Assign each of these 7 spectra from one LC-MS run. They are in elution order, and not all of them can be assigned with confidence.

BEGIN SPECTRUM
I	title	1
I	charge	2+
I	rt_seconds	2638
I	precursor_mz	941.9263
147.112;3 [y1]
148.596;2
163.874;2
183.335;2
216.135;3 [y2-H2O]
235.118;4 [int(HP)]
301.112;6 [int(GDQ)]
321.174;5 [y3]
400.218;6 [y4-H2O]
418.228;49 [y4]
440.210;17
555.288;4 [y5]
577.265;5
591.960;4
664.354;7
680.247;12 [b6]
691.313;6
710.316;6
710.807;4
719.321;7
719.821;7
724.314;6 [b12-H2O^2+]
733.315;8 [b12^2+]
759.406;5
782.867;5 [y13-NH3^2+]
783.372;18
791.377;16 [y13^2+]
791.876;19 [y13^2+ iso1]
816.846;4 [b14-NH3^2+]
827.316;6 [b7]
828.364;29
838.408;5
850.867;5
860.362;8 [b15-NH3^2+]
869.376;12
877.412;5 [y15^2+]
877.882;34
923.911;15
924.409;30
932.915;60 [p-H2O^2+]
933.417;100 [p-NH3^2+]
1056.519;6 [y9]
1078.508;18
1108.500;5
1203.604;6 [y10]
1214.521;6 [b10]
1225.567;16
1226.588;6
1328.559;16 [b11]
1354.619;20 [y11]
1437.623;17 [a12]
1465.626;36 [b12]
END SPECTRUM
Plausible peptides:
* EGDQVEFHLHNHPSSK plus a sodium ion in place of a proton (+21.982 Da), site not determined (fairly confident, 90%)
From protein: Copper-containing nitrite reductase (B9G79_06270, A0A1Z3N6X4) | Protein positions: 91-106

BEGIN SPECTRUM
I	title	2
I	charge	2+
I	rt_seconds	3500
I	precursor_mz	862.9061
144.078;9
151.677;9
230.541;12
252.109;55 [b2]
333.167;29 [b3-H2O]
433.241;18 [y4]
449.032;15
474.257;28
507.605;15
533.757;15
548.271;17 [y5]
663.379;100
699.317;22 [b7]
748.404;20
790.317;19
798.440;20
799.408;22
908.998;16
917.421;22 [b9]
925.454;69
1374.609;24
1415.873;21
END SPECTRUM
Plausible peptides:
* HNVAGGYFASTADAQSK via the M+1 peak (fairly confident, 90%)
From protein: Fibrinogen C-terminal domain-containing protein (Bd2579, Q6MK34) | Protein positions: 137-153

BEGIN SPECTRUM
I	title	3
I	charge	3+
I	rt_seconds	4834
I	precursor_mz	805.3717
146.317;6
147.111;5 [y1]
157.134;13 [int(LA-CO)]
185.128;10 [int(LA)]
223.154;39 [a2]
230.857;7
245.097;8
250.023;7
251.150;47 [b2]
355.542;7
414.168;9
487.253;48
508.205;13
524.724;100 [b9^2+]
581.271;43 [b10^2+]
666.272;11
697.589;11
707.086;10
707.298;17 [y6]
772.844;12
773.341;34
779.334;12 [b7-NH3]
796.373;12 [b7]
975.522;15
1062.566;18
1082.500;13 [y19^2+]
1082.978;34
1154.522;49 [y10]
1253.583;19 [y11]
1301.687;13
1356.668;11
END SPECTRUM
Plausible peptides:
* HLSDNTQHDLVGYNLAQ(deam)AC(cam)EK (tentative, 40%)
* HLSDNTQHDLVGYN(deam)LAQAC(cam)EK (doubtful, 10%)

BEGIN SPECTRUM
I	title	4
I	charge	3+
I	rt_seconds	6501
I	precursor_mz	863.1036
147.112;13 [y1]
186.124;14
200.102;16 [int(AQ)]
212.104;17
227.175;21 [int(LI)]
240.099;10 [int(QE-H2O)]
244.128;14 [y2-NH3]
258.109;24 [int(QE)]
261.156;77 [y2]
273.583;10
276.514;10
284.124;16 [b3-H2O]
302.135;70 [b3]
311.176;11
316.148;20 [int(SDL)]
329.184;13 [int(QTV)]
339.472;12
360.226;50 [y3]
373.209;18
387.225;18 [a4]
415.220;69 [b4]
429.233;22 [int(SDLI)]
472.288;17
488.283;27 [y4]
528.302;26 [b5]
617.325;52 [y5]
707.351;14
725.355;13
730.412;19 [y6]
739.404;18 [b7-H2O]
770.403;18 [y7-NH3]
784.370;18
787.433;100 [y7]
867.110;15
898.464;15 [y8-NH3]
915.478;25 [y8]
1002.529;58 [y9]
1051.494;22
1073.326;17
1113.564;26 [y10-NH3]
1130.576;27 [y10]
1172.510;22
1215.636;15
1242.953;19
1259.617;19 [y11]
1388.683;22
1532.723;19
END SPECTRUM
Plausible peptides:
* VSDLIQTVAQGSQEQSQGIEQVNK via the M+1 peak (leaning, 65%)
* VSDLIQTVAQGSQ(deam)EQSQGIEQVNK (doubtful, 35%)
From protein: Chemotaxis protein (Bd0121, Q6MRG4) | Protein positions: 405-428

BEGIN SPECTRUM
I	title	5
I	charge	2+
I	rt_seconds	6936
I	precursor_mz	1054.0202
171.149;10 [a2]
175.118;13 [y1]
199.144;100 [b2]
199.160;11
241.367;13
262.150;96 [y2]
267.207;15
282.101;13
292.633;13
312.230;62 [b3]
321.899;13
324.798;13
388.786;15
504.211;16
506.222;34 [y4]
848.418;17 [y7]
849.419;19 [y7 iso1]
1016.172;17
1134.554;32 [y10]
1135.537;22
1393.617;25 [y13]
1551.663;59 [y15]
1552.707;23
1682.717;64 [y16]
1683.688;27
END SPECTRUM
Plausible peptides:
* VVLIMGTGSN(deam)NTAQTIEDSR (leaning, 70%)
* VVLIMGTGSNN(deam)TAQTIEDSR (doubtful, 20%)
From protein: 4-hydroxy-tetrahydrodipicolinate synthase (dapA, Q6MRM9) | Protein positions: 72-91

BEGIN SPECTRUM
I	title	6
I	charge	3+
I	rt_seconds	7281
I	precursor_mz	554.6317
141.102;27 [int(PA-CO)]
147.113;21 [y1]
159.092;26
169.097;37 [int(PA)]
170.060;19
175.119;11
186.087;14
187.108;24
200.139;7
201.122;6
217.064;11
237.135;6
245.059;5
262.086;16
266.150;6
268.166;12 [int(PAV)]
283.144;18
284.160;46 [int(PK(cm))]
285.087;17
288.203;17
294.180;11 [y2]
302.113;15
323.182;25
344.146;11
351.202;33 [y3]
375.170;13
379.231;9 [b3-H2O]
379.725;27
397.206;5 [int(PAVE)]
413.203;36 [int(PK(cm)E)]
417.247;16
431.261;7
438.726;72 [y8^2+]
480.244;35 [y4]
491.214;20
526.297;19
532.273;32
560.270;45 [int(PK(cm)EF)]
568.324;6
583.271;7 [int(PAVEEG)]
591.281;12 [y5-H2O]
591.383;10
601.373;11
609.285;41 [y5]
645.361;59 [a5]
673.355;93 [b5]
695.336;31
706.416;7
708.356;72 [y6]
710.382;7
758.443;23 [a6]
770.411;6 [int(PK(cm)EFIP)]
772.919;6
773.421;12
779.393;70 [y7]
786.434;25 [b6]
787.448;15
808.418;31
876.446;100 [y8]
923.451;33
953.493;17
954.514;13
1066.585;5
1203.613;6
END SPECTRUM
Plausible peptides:
* IPK(cm)EFIPAVEEGFK (leaning, 70%)

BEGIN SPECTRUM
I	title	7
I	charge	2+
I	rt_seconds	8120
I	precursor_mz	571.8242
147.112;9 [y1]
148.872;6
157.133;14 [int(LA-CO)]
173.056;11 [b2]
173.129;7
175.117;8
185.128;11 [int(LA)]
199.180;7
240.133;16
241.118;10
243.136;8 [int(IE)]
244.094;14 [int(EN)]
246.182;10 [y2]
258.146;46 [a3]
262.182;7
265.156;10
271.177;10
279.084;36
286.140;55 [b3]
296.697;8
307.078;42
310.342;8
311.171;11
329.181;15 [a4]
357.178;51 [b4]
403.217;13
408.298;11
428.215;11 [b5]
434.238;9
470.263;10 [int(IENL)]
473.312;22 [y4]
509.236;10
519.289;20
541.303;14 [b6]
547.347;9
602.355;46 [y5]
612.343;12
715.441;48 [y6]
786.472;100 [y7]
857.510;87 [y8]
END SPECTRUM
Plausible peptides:
* N(deam)GLAAIENLVK (confident, 98%)
From protein: Isopentenyl-diphosphate delta-isomerase (fni, Q6MMK2) | Protein positions: 179-189

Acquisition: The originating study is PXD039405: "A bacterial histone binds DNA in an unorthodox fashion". Experimental condition: organism: Bdellovibrio bacteriovorus; material: cells; extract: whole cell extract; method: Q Exactive, HCD, 120 min gradient. Digestion of the proteins employed trypsin. The fragmentation method was HCD.